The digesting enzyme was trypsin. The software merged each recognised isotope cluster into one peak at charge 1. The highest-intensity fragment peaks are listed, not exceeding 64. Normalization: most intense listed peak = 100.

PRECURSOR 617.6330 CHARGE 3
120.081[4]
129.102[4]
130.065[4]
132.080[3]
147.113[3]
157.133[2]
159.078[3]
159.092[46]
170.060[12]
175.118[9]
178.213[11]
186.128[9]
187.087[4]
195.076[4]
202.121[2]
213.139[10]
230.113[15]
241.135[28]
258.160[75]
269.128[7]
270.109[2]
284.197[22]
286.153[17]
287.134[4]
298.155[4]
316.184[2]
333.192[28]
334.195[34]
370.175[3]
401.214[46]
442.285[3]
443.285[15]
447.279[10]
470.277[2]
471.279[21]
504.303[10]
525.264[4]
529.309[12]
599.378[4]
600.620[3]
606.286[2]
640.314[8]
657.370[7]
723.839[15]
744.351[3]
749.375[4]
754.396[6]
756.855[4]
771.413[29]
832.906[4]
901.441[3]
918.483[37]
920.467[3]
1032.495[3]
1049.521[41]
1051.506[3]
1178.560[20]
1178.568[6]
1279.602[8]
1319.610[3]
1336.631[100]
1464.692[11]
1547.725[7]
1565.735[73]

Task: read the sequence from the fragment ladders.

The precursor has m/z 617.6330 and charge 3+, which gives a neutral mass of 1849.877 Da.

The y ladder begins at 19.018 (water plus a proton) and is read from the C-terminus:
y1 175.118: +156.100 = R
y3 401.214: +226.096 = a mass that would fit E + P
y4 529.309: +128.095 = K
y5 657.370: +128.061 = Q
y6 771.413: +114.043 = N
y7 918.483: +147.070 = F
y8 1049.521: +131.038 = M
y9 1178.560: +129.039 = E
y10 1279.602: +101.042 = T
y11 1336.631: +57.029 = G
y12 1464.692: +128.061 = Q
y13 1565.735: +101.043 = T
Last y ion to whole peptide (MH+): 285.15 = a mass that would fit E + R, or V + W

Reading from the N-terminal end, the b series starts at a proton (1.007):
b2 286.153: +285.146 = a mass that would fit E + R, or V + W
b? 1547.725: +1261.572 = an unread stretch
From the last b ion up to MH+ less water: 285.15 = a mass that would fit E + R, or V + W

Given the precursor mass, the b ion at 1547.725 and the y ion at 401.214 break bonds that are 97.05 apart: P
Given the precursor mass, the b ion at 1547.725 and the y ion at 175.118 break bonds that are 129.05 apart: E

That gives {285.146}TQGTEMFNQKPER; these steps do not settle the rest.

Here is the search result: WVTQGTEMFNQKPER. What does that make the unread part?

WV weighs 285.148, for the gap of 285.146.
The peptide's calculated mass is 1849.878 Da.

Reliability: near certain
Peak identities: 120.081 = imm(F), 159.078 = internal-GT, 159.092 = imm(W), 175.118 = y1, 230.113 = internal-TQ, 258.160 = a2, 286.153 = b2, 287.134 = y2-NH3, 401.214 = y3, 525.264 = y8++, 529.309 = y4, 640.314 = y10++, 657.370 = y5, 723.839 = y12-H2O++, 771.413 = y6, 832.906 = y14++, 901.441 = y7-NH3, 918.483 = y7, 1032.495 = y8-NH3, 1049.521 = y8, 1178.560 = y9, 1279.602 = y10, 1319.610 = y11-NH3, 1336.631 = y11, 1464.692 = y12, 1547.725 = b13, 1565.735 = y13